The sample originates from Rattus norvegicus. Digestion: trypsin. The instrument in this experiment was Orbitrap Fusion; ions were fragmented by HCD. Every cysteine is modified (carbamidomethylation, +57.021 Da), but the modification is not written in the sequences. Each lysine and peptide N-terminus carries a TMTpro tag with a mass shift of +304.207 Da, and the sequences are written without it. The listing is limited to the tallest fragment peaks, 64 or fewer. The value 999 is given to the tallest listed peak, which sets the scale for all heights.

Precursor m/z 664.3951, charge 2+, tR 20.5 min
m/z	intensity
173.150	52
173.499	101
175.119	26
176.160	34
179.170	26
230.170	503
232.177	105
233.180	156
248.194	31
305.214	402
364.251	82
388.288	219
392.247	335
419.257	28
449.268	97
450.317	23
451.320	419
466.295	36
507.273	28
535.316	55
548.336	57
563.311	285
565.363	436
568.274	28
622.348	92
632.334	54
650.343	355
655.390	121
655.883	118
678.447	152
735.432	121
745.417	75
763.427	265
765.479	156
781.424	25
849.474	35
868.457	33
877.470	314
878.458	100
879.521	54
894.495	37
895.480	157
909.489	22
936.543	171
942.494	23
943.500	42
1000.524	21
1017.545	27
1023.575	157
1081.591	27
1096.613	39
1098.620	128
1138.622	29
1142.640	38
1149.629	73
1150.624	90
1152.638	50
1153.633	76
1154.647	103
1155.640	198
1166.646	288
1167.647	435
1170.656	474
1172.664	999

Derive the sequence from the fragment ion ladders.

The precursor, m/z 664.3951 with charge state 2+, has neutral mass 1326.776 Da.

y ions read from the C-terminal end; the starting point is water plus a proton (19.018):
y1 451.320: +432.302 = K(+304.21)
y2 565.363: +114.043 = N
y3 678.447: +113.084 = L/I
y4 765.479: +87.032 = S
y5 879.521: +114.042 = N
y6 936.543: +57.022 = G
Last y -> MH+ (whole peptide): 391.24 = S with the terminal +304.21

b series read N-terminus first; origin at a proton (1.007):
b1 392.247: +391.240 = S with the terminal +304.21
b2 449.268: +57.021 = G
b3 563.311: +114.043 = N
b4 650.343: +87.032 = S
b5 763.427: +113.084 = L/I
b6 877.470: +114.043 = N
Delta mass, final b ion to full peptide (MH+ minus water): 432.30 = K(+304.21)

The assignment is SGNSLNK, and calculation gives its mass as 1326.775 Da. The ladders do not distinguish L from I.

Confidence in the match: 0.99
Ion assignments: 451.320 is y1 +K; 565.363 is y2 +N; 678.447 is y3 +L; 765.479 is y4 +S; 879.521 is y5 +N; 936.543 is y6 +G; 392.247 is b1 +S; 449.268 is b2 +G; 563.311 is b3 +N; 650.343 is b4 +S; 763.427 is b5 +L; 877.470 is b6 +N; 548.336 is y2-NH3; 632.334 is b4-H2O; 745.417 is b5-H2O; 364.251 is a1; 535.316 is a3; 622.348 is a4; 735.432 is a5; 849.474 is a6; 655.390 is prec-H2O++; 655.883 is prec-NH3++; 305.214 is whole tag